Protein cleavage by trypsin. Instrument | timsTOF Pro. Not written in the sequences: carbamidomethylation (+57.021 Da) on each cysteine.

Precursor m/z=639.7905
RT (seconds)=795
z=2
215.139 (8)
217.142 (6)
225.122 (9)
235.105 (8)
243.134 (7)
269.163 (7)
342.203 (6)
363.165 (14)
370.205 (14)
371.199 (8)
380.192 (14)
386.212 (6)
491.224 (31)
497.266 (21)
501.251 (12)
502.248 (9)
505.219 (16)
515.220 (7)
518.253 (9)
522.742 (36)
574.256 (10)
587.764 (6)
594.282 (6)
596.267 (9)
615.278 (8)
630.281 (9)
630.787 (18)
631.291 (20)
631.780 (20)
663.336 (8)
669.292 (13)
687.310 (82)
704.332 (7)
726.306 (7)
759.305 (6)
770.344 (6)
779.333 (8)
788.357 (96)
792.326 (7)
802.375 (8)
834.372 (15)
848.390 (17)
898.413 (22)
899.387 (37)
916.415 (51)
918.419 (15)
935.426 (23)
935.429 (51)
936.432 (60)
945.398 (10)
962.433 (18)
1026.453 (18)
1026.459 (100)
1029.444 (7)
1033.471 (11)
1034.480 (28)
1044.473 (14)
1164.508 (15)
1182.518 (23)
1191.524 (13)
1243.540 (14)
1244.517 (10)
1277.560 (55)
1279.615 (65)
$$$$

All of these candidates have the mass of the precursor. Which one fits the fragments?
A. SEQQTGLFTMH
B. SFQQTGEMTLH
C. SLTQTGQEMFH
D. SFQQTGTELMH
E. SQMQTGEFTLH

SFQQTGEMTLH, listed as B. Matched b and y ions by option: 3 for A, 14 for B, 2 for C, 11 for D and 4 for E.

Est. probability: 0.99
Assigned peaks:
215.139  TL internal
235.105  b2
269.163  y2
363.165  b3
370.205  y3
491.224  b4
501.251  y4
522.742  y9^2
574.256  b5-18
587.764  y10-17^2
596.267  y10^2
630.281  y5
630.787  parent-18^2
631.291  parent-18^2 iso1
669.292  y6-18
687.310  y6
770.344  y7-18
788.357  y7
898.413  y8-18
899.387  y8-17
916.415  y8
1026.459  y9-18
1044.473  y9
1191.524  y10